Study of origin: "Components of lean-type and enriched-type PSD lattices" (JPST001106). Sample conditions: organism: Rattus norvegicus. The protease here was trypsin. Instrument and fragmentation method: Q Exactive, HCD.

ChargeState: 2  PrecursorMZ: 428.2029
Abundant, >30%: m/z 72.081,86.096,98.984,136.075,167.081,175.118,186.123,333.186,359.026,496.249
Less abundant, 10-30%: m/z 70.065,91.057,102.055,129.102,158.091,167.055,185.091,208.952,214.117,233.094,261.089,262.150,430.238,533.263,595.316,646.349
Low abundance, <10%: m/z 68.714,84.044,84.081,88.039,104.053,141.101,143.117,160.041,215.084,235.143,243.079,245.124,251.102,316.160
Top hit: EMVYASR
Estimated probability: 0.99
PTMs: none; Elemental formula: C36H58N10O12S; Calculated monoisotopic mass: 854.3956 Da
Interpreted peaks:
  175.118 y1
  262.150 y2
  333.186 y3
  496.249 y4
  595.316 y5
  261.089 b2
  158.091 y1-17
  245.124 y2-17
  316.160 y3-17
  243.079 b2-18
  102.055 a1
  233.094 a2
  72.081 imm V
  84.044 imm E-18
  104.053 imm M
  136.075 imm Y